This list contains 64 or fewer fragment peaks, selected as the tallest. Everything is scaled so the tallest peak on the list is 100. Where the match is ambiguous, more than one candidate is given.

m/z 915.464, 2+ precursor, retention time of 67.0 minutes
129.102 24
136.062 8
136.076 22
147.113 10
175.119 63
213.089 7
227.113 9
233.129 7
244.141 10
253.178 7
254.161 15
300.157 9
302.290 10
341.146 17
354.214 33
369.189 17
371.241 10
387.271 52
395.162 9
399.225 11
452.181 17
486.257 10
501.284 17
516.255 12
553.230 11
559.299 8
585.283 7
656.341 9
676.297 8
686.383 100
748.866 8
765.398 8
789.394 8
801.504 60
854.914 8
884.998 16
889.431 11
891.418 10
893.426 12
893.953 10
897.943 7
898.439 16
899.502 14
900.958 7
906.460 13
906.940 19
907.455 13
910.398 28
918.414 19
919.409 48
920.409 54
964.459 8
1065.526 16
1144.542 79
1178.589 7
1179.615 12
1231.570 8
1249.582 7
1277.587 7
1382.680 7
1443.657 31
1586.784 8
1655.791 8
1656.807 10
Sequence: SRGFGFITYDSPDIVR
Certainty: high, 99%
Competing matches: none
Formula: C83H124N22O25
Calculated mass: 1828.9108 Da
Intensity explained: 42%
Backbone bonds with an ion: 9 of 15
Protein: RNA-binding protein, putative (Esi_0208_0011, D7FQT7)
Protein positions: 215-230
Taxon: Ectocarpus siliculosus
Identified fragments:
m/z 175.119: y1
m/z 387.271: y3
m/z 686.383: y6
m/z 964.459: y8
m/z 1065.526: y9
m/z 1178.589: y10
m/z 1382.680: y12
m/z 1586.784: y14
m/z 244.141: b2
m/z 765.398: b7
m/z 1144.542: b10
m/z 1231.570: b11
m/z 1443.657: b13
m/z 1655.791: b15
m/z 227.113: b2-NH3
m/z 906.460: precursor-H2O++
m/z 906.940: precursor-NH3++
m/z 213.089: int. PD
m/z 136.076: imm(Y)
m/z 1656.807: b15 M+1

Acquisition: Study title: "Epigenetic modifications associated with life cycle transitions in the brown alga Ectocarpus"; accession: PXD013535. Organism(s): Ectocarpus siliculosus. Peptides were produced with trypsin as the protease. Instrument: Q Exactive HF-X, HCD.